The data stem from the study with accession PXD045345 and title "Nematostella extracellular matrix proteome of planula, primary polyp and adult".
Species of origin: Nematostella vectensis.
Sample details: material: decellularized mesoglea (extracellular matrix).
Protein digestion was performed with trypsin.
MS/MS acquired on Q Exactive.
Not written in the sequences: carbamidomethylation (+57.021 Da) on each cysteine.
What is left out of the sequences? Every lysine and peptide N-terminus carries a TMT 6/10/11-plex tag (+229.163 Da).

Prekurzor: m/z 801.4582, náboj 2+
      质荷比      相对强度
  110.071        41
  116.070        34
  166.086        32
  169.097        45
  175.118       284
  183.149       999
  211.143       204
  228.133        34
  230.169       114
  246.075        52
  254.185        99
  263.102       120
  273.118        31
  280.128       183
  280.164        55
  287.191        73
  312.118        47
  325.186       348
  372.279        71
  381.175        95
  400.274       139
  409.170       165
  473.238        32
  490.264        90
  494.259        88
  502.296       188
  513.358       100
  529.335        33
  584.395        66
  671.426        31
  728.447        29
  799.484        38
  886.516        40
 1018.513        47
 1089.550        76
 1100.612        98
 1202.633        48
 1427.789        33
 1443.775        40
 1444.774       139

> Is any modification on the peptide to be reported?
No modifications to list.

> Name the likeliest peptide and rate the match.
* GLIASGASVDLVDR - confident

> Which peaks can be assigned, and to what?
175.118 y1
502.296 y4
1018.513 y10
1089.550 y11
1202.633 y12
287.191 b1
400.274 b2
513.358 b3
584.395 b4
671.426 b5
728.447 b6
799.484 b7
886.516 b8
1100.612 b10
1427.789 b13
273.118 y2-NH3
372.279 a2
230.169 intact tag